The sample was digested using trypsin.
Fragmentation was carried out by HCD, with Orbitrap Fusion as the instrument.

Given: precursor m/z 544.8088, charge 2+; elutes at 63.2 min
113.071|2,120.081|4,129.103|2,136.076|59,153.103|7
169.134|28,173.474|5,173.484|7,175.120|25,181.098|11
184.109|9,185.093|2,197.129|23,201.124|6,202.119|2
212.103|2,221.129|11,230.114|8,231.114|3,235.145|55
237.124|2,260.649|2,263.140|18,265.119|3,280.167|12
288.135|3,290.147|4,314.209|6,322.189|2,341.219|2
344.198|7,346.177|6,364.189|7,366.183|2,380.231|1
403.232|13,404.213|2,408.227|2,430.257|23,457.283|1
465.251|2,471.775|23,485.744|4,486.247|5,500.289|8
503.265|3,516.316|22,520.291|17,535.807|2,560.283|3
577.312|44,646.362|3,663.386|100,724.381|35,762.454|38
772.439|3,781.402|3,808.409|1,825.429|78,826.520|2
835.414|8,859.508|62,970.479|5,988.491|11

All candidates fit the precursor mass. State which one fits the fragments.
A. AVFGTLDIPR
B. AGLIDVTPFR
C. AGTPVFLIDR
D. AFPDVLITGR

C - AGTPVFLIDR. How many b and y ions does each candidate match? 2 for A, 3 for B, 9 for C and 1 for D.

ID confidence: very strong
Matched peaks: 120.081 (F immonium), 175.120 (y1), 202.119 (a3), 212.103 (b3-H2O), 230.114 (b3), 290.147 (y2), 344.198 (int PVF), 403.232 (y3), 408.227 (b5-H2O), 430.257 (y7++), 457.283 (int PVFL), 471.775 (y8-H2O++), 500.289 (y9-H2O++), 516.316 (y4), 535.807 (precursor-H2O++), 646.362 (y5-NH3), 663.386 (y5), 762.454 (y6), 859.508 (y7)
Probable co-eluting peptide: VYTFGPTFR, 2+, precursor 544.28. Ions: 263.140 (b2), 322.189 (y2), 364.189 (b3), 520.291 (y4), 577.312 (y5), 724.381 (y6), 825.429 (y7), 988.491 (y8)